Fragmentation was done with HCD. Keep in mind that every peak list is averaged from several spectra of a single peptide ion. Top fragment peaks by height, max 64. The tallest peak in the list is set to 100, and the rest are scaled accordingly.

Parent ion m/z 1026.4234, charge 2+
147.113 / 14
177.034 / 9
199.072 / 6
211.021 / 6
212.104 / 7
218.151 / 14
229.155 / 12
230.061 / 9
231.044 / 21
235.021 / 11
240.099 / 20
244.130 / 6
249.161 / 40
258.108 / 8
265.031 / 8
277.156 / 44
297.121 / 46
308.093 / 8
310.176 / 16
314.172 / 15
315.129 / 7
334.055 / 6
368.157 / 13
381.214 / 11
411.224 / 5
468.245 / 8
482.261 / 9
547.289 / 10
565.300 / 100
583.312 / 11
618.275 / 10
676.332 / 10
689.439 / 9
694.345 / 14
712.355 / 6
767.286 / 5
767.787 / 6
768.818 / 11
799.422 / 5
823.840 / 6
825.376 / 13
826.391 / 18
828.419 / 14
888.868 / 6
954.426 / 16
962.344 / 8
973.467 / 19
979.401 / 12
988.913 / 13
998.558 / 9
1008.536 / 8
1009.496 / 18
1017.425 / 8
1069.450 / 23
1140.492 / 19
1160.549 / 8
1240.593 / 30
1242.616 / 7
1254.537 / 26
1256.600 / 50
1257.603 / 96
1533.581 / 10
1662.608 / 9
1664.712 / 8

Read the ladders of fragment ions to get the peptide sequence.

A neutral mass of 2050.832 Da follows from the precursor at m/z 1026.4234 with charge 2+.

With water plus a proton (19.018) as the starting point, the y ladder from the C-terminus reads:
y1 147.113: +128.095 = K
y2 310.176: +163.063 = Y
y3 411.224: +101.048 = T
y4 468.245: +57.021 = G
y5 565.300: +97.055 = P
y6 694.345: +129.045 = E
y7 825.376: +131.031 = M
y8 954.426: +129.050 = E
y9 1069.450: +115.024 = D
y10 1140.492: +71.042 = A
y11 1254.537: +114.045 = N
y12 1662.608: +408.071 = C(+305.07)
MH+ - last y ion: 389.23 = a stretch that the mass alone does not identify

Result: {389.23}C(+305.07)NADEMEPGTYK, incomplete where a mass is shown.

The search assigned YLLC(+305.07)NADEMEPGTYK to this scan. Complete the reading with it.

YLL accounts for the 389.23 gap (calc. 389.231).
Peptide mass: 2050.832 Da (calculated).

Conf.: 0.99
Identified fragments: 147.113 = y1, 310.176 = y2, 411.224 = y3, 468.245 = y4, 565.300 = y5, 694.345 = y6, 825.376 = y7, 954.426 = y8, 1069.450 = y9, 1140.492 = y10, 1254.537 = y11, 1662.608 = y12, 277.156 = b2, 547.289 = y5-H2O, 676.332 = y6-H2O, 249.161 = a2, 1017.425 = prec-H2O 2+